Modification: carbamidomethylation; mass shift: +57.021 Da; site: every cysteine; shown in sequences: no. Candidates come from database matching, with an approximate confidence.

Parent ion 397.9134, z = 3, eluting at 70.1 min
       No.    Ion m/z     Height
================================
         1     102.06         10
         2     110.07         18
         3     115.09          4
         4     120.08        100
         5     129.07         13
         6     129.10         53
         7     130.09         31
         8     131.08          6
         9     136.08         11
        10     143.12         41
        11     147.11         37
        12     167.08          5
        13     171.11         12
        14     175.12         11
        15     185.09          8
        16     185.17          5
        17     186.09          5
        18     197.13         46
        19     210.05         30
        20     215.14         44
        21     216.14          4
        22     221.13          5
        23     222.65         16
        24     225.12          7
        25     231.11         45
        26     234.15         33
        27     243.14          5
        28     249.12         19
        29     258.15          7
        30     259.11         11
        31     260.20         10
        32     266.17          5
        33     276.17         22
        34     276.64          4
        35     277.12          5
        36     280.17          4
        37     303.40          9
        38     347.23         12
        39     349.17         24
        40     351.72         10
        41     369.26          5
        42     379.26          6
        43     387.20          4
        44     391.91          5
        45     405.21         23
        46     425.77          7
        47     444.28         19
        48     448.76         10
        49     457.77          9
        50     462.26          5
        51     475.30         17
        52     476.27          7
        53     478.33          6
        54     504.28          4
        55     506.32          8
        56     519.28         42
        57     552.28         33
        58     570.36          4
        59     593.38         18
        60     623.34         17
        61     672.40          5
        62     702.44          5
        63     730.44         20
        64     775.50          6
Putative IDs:
#1 EIVLRHPSLK 0.99
PTMs: none
Error: +4.0 ppm
Matched intensity: 34%
Backbone bonds with an ion: 6 of 9
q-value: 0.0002
Protein match: L-2-hydroxyglutarate dehydrogenase, mitochondrial (L2HGDH, Q9VJ28)
Location: 60-69
Species: Drosophila melanogaster
Residues whose order the peaks leave open: E1-I2, L4-H6
Ions assigned:
- 102.06: a1
- 110.07: imm. H
- 129.10: y1-H2O
- 130.09: y1-NH3
- 147.11: y1
- 215.14: a2
- 222.65: y4²⁺
- 225.12: b2-H2O
- 243.14: b2
- 260.20: y2
- 347.23: y3
- 369.26: internal VLR
- 391.91: precursor-H2O³⁺
- 425.77: y7²⁺
- 444.28: y4
- 457.77: b8-H2O²⁺
- 475.30: y8²⁺
- 506.32: internal VLRH
- 593.38: b5-H2O
- 730.44: b6-H2O

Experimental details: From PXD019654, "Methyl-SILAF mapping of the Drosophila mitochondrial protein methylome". Sample species: Drosophila melanogaster. Enzyme: trypsin. The fragmentation method was HCD.